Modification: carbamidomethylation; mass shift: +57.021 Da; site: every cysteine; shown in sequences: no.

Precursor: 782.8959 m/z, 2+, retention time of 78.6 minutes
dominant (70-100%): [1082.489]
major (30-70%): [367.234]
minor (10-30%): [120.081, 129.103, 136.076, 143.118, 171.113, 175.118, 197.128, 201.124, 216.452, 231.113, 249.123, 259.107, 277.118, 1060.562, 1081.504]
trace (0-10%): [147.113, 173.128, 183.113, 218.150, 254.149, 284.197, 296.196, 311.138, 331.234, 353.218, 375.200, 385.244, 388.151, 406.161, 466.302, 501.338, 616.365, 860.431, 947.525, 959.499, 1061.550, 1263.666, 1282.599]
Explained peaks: 147.113 y1 +K, 218.150 y2 +A, 331.234 y3 +I, 501.338 y5 +GI, 616.365 y6 +D, 860.431 y8 +EN(deam), 959.499 y9 +V, 277.118 b2 +EF, 406.161 b3 +E, 129.103 y1-H2O, 201.124 y2-NH3, 259.107 b2-H2O, 388.151 b3-H2O, 249.123 a2, 284.197 int. GII, 120.081 immonium F
Best match: EFEVTVEN(deam)DGIIAK
Posterior probability: 0.98
Next best: n/a
Modified residues: deamidation on N8 | Calculated monoisotopic mass: 1563.7668 Da | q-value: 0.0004 | From protein: Pyruvate kinase (pyk, A0AAX1K3G1) | Protein positions: 169-182 | Organism: Streptococcus mutans | Neutral mass: 1563.777 Da | Stretches of unproven order: E1-F2, V4-T5, E7-N8, G10-I11

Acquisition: The sample was sourced from Streptococcus mutans serotype C. Recorded for this sample: material: cytoplasmic membrane; medium: Terleckyj defined medium; genotype: srtA deletion. Digestion: trypsin. The instrument in this experiment was Q Exactive HF.